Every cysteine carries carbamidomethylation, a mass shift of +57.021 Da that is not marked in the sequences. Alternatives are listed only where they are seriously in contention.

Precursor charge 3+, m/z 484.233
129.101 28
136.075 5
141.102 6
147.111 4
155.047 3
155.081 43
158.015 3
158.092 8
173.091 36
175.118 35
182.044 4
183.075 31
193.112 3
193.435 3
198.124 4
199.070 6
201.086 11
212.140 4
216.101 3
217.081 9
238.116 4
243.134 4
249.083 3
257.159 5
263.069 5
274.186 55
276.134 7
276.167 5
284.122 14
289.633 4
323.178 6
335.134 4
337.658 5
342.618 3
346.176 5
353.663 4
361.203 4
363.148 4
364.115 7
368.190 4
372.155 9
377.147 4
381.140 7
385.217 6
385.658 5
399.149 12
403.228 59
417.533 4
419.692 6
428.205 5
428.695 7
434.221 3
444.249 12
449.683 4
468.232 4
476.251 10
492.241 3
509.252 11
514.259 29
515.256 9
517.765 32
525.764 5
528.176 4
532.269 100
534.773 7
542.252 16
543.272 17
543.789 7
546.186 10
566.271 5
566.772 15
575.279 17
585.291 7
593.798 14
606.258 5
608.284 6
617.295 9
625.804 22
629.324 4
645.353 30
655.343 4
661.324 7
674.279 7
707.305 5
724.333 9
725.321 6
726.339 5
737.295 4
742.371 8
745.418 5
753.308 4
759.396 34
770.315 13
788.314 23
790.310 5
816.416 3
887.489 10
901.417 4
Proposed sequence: EATDM(ox)KNIEEVR
Certainty: high, 99%
Competing matches: none
Elemental formula: C58H99N17O24S | Calculated mass: 1449.6770 Da | Share of listed intensity explained: 63% | Backbone bonds with an ion: 11 of 11 | Precursor neutral mass: 1449.677 Da
Peak assignments: 175.118 (y1), 274.186 (y2), 403.228 (y3), 532.269 (y4), 645.353 (y5), 323.178 (y5^2), 759.396 (y6), 887.489 (y7), 444.249 (y7^2), 517.765 (y8^2), 575.279 (y9^2), 625.804 (y10^2), 661.324 (y11^2), 201.086 (b2), 158.092 (y1-17), 257.159 (y2-17), 385.217 (y3-18), 193.112 (y3-18^2), 514.259 (y4-18), 742.371 (y6-17), 509.252 (y8-17^2), 566.271 (y9-18^2), 617.295 (y10-17^2), 629.324 (y11-64^2), 183.075 (b2-18), 284.122 (b3-18), 399.149 (b4-18), 546.186 (b5-18), 674.279 (b6-18), 788.314 (b7-18), 173.091 (a2), 199.070 (int(TD-18)), 217.081 (int(TD)), 243.134 (int(IE)), 263.069 (int(DM(ox))), 276.134 (int(M(ox)K)), 364.115 (int(TDM(ox)))

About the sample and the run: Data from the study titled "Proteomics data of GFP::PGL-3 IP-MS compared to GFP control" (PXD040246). Species: Caenorhabditis elegans. Recorded for this sample: material: embryos; treatment: heat stress (26 °C); extract: GFP-Trap immunoprecipitation. Cleavage enzyme: trypsin. Recorded with HCD fragmentation (instrument: Orbitrap Exploris 480).